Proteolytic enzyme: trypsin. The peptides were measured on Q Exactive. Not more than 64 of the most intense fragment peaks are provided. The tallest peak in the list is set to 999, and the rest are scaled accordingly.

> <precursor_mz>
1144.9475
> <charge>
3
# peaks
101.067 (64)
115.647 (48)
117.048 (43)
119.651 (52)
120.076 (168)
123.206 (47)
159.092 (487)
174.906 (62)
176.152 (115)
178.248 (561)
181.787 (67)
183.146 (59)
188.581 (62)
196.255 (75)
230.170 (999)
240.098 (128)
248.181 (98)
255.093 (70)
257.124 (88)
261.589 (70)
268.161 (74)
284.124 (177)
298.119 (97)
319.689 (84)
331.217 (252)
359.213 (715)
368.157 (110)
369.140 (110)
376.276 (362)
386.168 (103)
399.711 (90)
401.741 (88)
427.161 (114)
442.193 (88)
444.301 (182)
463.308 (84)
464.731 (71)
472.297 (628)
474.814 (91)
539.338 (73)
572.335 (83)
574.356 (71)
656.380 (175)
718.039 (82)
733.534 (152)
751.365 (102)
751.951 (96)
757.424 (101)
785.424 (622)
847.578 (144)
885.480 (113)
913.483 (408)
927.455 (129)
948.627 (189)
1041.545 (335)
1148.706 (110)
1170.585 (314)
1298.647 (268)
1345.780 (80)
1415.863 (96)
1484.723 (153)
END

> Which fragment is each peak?
376.276 y1 +K(+229.16) | 733.534 y2 +K(+229.16) | 847.578 y3 +N | 948.627 y4 +T | 474.814 y4++ | 539.338 y5++ +E | 1148.706 y6 +A | 1415.863 y9 +GPL | 751.951 y10++ +S | 359.213 b1 +(+229.16)-E | 472.297 b2 +L | 656.380 b4 +PS | 785.424 b5 +E | 913.483 b6 +Q | 1041.545 b7 +Q | 1170.585 b8 +E | 1298.647 b9 +Q | 1484.723 b10 +W | 331.217 a1 | 444.301 a2 | 257.124 internal QQ | 368.157 internal EQQ-H2O | 386.168 internal EQQ | 442.193 internal PSEQ | 159.092 imm W | 230.170 whole tag

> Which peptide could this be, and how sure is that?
{"(+229.16)-ELPSEQQEQWEAFVSGPLAETNK(+229.16)K(+229.16)": 0.99}

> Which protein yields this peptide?
Serine/threonine-protein phosphatase 6 regulatory subunit 1 (PPP6R1, Q9UPN7), residues 493 to 516.